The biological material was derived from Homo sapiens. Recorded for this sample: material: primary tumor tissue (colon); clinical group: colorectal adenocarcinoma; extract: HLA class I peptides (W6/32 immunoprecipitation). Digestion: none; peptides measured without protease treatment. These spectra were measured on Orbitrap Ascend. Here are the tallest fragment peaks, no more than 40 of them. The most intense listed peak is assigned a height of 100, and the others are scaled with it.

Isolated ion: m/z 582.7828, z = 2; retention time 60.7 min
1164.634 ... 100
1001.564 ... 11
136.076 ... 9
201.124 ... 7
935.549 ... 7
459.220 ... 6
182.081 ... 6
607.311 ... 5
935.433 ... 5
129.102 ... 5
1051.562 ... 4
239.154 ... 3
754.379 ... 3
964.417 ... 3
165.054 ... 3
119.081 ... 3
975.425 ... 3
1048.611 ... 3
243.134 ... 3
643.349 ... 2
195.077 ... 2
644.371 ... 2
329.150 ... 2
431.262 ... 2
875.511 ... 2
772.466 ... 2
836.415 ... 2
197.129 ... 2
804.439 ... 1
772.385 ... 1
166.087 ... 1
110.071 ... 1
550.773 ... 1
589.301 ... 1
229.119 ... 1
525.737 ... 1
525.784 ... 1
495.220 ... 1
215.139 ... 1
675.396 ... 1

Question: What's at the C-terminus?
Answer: That is tyrosine (Y).

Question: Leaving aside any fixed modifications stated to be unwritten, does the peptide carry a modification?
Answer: No modifications to list.

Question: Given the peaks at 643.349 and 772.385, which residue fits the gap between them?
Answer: A gap of 129.036 fits glutamate (E), residue mass 129.043.

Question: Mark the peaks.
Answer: y1 +Y = 182.081 | y2 +F = 329.150 | y5 +SKV = 643.349 | y6 +E = 772.385 | b7 = 836.415 | y6-H2O = 754.379 | y7-H2O²⁺ = 459.220 | immonium Y = 136.076

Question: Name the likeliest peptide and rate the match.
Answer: TQYESKVFY
ID confidence: 99%

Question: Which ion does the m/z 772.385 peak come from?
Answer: The peak at m/z 772.385 is the ion y6, which here means the last 6 residues (ESKVFY), charge 1+.

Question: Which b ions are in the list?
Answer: b7.

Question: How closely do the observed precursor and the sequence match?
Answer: theoretical_mz=582.7822; error=+1.0 ppm.